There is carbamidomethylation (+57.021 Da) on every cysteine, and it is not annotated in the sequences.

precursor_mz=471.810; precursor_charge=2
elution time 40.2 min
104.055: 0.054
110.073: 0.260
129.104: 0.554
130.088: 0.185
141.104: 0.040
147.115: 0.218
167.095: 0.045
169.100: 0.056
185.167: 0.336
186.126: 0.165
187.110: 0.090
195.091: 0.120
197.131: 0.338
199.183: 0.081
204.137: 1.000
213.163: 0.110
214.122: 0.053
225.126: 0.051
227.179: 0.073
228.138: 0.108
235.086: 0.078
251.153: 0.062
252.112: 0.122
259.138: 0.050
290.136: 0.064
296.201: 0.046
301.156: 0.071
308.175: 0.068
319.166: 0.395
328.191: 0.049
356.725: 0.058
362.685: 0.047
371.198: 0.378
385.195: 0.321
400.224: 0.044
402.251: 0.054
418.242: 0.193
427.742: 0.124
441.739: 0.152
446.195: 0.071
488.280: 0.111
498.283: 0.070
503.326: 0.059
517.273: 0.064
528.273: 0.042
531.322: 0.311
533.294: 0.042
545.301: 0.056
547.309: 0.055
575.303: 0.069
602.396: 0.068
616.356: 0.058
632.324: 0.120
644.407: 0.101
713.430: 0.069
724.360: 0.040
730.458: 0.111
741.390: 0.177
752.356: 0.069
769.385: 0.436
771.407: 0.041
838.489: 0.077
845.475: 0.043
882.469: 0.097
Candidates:
1) LVQVATALK 90%
Modifications: none
Molecular formula: C43H79N11O12
Calculated mass: 941.5910 Da
Cleavages seen: 4 of 8
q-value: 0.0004
Observed mass: 941.605 Da
Residues whose order the peaks leave open: L1-V2, A5-L8
Peaks accounted for: 129.104 [y1-H2O] | 130.088 [y1-NH3] | 147.115 [y1] | 185.167 [a2] | 213.163 [b2] | 356.725 [y7-H2O++] | 503.326 [y5] | 602.396 [y6] | 713.430 [y7-NH3] | 730.458 [y7]

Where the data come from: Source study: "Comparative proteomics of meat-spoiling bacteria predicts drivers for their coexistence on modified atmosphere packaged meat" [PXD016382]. Recorded for this sample: material: bacterial cells; medium: meat simulation medium; time: exponential growth phase. Proteolytic enzyme: trypsin. Tandem mass spectra were obtained on Q Exactive HF-X by means of HCD fragmentation.